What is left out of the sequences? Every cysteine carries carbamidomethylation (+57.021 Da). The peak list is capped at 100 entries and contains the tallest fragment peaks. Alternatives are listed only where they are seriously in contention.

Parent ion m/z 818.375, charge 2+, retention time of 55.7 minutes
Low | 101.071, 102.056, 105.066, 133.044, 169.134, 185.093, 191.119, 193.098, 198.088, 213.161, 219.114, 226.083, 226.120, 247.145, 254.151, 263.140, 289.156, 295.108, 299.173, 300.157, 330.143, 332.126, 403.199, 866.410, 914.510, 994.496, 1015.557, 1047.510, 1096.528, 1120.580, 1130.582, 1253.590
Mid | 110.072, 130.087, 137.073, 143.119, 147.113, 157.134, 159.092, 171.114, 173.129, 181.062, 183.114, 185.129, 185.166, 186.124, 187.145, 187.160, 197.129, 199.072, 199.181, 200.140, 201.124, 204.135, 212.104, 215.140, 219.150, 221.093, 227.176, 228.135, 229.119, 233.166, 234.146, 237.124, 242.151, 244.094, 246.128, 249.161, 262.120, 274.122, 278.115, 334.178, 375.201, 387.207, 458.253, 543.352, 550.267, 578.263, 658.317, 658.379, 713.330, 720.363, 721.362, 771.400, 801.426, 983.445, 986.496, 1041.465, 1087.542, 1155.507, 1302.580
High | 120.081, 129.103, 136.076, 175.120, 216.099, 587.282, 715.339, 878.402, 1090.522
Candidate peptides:
  YGLFNYYGAPDAER | 99%
Modifications: none
Share of listed intensity explained: 36%
Stretches of unproven order: Y1-G2, P10-D11, A12-E13
Fragment assignments:
120.081  imm. F
136.076  imm. Y
878.402  y8
715.339  y7
175.120  y1
587.282  y5
1155.507  y10
1041.465  y9
221.093  b2
375.201  y3
334.178  b3
658.317  y6
1302.580  y11
578.263  y10(2+)
193.098  a2
226.120  internal-GAP
102.056  imm. E

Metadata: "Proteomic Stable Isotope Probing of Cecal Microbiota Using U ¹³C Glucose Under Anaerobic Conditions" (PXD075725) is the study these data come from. Sample details: organism: mouse cecal microbiota; treatment: 100% U-13C glucose labelling; medium: deoxygenated M9 medium with 0.3 g/L sodium thioglycolate; setting: anaerobic incubation. Digestion: trypsin. Mass spectrometer: Orbitrap Fusion Lumos. Fragmentation method: HCD.